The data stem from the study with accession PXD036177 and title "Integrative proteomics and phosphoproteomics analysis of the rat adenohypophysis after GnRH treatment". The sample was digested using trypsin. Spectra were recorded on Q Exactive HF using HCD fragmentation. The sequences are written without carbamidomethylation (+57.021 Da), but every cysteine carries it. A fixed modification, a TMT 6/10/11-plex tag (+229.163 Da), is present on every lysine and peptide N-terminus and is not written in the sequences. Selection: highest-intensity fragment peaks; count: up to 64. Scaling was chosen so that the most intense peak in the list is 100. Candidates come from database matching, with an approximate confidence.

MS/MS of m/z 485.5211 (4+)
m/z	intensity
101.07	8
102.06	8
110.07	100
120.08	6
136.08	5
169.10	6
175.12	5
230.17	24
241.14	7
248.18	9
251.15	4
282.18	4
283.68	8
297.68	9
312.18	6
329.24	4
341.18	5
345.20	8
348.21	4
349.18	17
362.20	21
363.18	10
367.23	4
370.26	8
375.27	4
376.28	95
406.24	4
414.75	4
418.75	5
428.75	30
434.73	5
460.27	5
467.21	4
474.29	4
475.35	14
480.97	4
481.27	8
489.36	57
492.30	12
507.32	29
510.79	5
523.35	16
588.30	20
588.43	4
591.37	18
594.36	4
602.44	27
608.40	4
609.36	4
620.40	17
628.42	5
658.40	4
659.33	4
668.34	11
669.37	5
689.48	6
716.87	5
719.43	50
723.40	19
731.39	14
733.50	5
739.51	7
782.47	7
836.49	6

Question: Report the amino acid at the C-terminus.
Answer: The residue is lysine (K).

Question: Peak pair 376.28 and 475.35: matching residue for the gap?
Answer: Between the peaks lies a gap of 99.07, matching valine (V), for which the residue mass is 99.07.

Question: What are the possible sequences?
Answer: IYYIHTAEDEVK
ID confidence: 99%

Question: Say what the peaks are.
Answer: 376.28 y1+; 475.35 y2+; 669.37 b3+; 782.47 b4+; 460.27 b5++; 510.79 b6++; 668.34 b9++; 659.33 b9-H2O++; 102.06 imm(E); 110.07 imm(H); 136.08 imm(Y); 230.17 intact tag
Probably mixed in: HNLEILMK, charge 3, m/z 485.96; its peaks: 481.27 b2+; 507.32 y2+; 594.36 b3+; 620.40 y3+; 723.40 b4+; 836.49 b5+